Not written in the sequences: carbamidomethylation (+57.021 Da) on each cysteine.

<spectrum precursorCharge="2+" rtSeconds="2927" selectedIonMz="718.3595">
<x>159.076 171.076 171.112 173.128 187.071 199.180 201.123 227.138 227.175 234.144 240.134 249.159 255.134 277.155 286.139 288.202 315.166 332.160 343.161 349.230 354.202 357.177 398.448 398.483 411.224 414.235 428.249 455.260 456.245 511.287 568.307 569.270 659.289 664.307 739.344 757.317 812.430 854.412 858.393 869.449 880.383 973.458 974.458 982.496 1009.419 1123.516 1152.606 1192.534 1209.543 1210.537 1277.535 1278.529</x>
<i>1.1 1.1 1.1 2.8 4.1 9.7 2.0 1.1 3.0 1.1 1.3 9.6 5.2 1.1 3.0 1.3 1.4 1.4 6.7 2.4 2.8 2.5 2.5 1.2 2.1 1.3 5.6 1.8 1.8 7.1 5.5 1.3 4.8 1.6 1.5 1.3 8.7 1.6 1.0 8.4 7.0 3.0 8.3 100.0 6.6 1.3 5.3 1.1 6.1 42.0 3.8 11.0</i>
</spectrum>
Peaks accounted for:
199.18 → a2
227.18 → b2
288.20 → y2
664.31 → y5
880.38 → y7
1009.42 → y8
1209.54 → y10
Peptide call: IISLESECSELR (90%)
PTMs: only the fixed ones | Theoretical neutral mass: 1434.7024 Da | Matched intensity: 11% | Backbone bonds with an ion: 5 of 11 | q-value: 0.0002 | Order taken from the database: S3-L4, S6-E7, C8-E10, L11-R12

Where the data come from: The sample was sourced from Schistosoma mansoni. The digest was prepared with trypsin. MS/MS acquired on Q Exactive HF.